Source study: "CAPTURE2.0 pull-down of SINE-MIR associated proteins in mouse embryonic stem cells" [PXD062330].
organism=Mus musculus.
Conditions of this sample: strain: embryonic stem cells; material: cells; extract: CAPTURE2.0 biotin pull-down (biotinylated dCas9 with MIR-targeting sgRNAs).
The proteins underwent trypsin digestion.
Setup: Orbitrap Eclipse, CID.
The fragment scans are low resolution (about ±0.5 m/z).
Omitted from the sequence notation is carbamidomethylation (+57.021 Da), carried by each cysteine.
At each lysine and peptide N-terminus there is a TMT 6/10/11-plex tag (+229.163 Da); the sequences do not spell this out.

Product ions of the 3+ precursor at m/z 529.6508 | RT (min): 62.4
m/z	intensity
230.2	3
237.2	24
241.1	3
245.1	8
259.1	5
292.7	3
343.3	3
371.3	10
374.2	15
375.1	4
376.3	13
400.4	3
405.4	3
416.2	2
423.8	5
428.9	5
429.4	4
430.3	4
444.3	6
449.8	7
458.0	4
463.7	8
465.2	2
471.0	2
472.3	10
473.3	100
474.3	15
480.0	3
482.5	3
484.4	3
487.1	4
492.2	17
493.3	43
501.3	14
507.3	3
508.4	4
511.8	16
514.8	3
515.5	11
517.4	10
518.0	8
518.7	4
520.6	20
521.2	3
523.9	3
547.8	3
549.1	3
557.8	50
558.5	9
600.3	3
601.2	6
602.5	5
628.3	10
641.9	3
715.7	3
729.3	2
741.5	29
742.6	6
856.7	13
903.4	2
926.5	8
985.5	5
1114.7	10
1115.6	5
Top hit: TLALLDEEPK, probability 0.99
Mods: only the fixed ones
Explained intensity: 59%
Bonds covered: 8 of 9
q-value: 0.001
Protein match: Replication factor C subunit 1 (Rfc1, P35601)
Position in protein: 227-236
Observed mass: 1585.931 Da
Peak annotations: 237.2 y2^2, 371.3 b5^2, 376.3 y1, 423.8 y5^2, 428.9 b6^2, 444.3 b2, 473.3 y2, 474.3 y2 M+1, 493.3 b7^2, 515.5 b3, 557.8 b8^2, 602.5 y3, 628.3 b4, 741.5 b5, 742.6 b5 M+1, 856.7 b6, 985.5 b7, 1114.7 b8, 1115.6 b8 M+1